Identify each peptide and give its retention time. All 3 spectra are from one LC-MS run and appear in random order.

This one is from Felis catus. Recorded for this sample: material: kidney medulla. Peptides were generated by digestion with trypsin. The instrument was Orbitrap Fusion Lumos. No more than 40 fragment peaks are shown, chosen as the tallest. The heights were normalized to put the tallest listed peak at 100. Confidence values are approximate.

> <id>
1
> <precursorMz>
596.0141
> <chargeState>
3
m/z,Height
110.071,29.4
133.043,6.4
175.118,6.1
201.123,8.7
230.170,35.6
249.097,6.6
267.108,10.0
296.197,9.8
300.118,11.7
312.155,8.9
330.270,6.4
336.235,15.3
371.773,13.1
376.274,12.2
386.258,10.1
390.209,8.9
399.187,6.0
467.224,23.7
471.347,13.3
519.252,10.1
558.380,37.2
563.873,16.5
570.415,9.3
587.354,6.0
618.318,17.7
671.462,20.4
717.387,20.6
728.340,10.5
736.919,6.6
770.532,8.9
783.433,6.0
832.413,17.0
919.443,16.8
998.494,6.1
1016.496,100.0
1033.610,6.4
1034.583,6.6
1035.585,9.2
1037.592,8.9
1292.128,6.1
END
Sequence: LSLK[+229.1629]VPSDVVEGSAR (very high, 99%)
What each peak is: y1 = 175.118; b2 = 201.123; whole tag = 230.170; b3-H2O = 296.197; int. PSD = 300.118; b4²⁺ = 336.235; y4 = 390.209; int. VPSD = 399.187; int. LK[+229.1629] = 471.347; y5 = 519.252; int. SLK[+229.1629] = 558.380; int. LK[+229.1629]V = 570.415; y6 = 618.318; b4 = 671.462; y7 = 717.387; y12²⁺ = 736.919; b5 = 770.532; y8 = 832.413; y9 = 919.443; y10-H2O = 998.494; y10 = 1016.496
RT: 64.8 min

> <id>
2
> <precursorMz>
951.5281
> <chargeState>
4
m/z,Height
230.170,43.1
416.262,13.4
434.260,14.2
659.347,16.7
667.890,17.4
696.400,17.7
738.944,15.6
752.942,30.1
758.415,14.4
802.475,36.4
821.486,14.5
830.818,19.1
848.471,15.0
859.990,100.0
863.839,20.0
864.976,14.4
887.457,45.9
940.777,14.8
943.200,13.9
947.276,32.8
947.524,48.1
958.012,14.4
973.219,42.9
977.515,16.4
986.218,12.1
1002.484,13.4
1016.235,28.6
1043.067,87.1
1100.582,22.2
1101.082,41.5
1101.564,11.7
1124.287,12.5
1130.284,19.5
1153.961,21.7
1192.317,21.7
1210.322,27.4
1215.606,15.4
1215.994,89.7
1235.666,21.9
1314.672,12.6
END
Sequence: [+229.1629]-GFLTAEEK[+229.1629]GLVN[+0.9840]GLWGK[+229.1629]VNVDEVGGEALGR (very high, 99%)
What each peak is: whole tag = 230.170; y4 = 416.262; b2 = 434.260; y7 = 659.347; b8²⁺ = 667.890; b9²⁺ = 696.400; b10²⁺ = 752.942; y8 = 758.415; b11²⁺ = 802.475; b6 = 848.471; b12²⁺ = 859.990; y15²⁺ = 864.976; y9 = 887.457; precursor-NH3⁴⁺ = 947.276; precursor-NH3⁴⁺ isotope = 947.524; y16²⁺ = 958.012; b7 = 977.515; y10 = 1002.484; y18²⁺ = 1043.067; y19²⁺ = 1100.582; y19²⁺ isotope = 1101.082; b29³⁺ = 1210.322; y12 = 1215.606; y13 = 1314.672
RT: 144.6 min

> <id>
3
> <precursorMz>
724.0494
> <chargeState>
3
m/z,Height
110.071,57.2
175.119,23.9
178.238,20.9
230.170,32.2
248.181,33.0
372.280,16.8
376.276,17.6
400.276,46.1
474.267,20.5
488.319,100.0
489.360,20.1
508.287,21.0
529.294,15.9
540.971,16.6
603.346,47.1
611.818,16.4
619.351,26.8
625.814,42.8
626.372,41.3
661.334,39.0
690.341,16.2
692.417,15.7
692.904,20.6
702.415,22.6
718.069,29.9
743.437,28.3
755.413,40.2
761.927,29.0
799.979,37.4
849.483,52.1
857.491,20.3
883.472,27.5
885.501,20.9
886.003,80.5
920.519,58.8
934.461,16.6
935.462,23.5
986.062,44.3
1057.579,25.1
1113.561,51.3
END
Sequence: [+229.1629]-GLPEEQTEHAFVN[+0.9840]VLTR (very high, 99%)
What each peak is: imm. H = 110.071; y1 = 175.119; whole tag = 230.170; a2 = 372.280; b2 = 400.276; y4 = 488.319; y9²⁺ = 529.294; y5 = 603.346; b9²⁺ = 625.814; b4 = 626.372; b10²⁺ = 661.334; y6 = 702.415; b5 = 755.413; y7 = 849.483; b6 = 883.472; y8 = 920.519; y9 = 1057.579; b8 = 1113.561
RT: 97.8 min